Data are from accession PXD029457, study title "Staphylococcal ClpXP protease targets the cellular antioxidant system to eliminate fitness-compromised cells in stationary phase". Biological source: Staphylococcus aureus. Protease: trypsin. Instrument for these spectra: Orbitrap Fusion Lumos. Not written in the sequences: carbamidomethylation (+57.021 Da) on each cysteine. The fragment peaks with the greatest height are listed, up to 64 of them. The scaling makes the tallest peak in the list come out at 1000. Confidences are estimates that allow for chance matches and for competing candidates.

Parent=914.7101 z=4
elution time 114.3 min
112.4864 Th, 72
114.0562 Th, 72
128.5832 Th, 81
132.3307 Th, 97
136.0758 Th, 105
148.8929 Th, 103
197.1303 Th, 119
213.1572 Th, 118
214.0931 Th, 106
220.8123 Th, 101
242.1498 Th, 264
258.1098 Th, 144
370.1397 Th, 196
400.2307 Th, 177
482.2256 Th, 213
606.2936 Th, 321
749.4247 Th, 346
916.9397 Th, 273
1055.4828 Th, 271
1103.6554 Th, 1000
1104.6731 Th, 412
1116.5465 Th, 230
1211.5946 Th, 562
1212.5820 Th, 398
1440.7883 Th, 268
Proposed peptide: (-17.03)-QIEQITSDHSFVNHLVLTGQITPEEAFTHPQR
P(correct): 0.60
Other candidates: another sequence or form (prob. 0.40)
Observed mass: 3654.811 Da
What each peak is: a2 at 197.1303; y3 at 400.2307; b4 at 482.2256; y10++ at 606.2936; y10 at 1211.5946